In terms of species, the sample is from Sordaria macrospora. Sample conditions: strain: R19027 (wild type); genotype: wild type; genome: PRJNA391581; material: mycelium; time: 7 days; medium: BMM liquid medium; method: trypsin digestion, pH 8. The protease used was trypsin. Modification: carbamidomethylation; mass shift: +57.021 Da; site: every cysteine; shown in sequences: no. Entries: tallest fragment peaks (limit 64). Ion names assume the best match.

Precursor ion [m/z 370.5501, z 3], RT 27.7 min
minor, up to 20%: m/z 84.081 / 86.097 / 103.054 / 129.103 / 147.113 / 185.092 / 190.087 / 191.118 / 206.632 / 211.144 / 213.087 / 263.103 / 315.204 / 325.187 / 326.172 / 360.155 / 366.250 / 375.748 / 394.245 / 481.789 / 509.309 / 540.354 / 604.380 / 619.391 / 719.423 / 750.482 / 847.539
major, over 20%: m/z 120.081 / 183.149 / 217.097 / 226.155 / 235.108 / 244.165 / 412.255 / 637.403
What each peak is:
ion	m/z
immonium K-17	84.081
immonium L/I	86.097
immonium F	120.081
y1-18	129.103
y1	147.113
PL-28 internal	183.149
DP-28 internal	185.092
y4^2+	206.632
PL internal	211.144
DP internal	213.087
y2-18	226.155
a2	235.108
y2	244.165
b2	263.103
y3	315.204
DPL internal	326.172
b3	360.155
y7^2+	375.748
y4-18	394.245
y4	412.255
y9^2+	481.789
y5	540.354
PLPKPA internal	604.380
y6	637.403
y7	750.482
y8	847.539
Shortlist: {"FDPLPKPAPK": "very high"}
Calculated monoisotopic mass: 1108.6281 Da
Precursor mass error: +0.4 ppm
Intensity explained: 90%
Cleavages seen: 9 of 9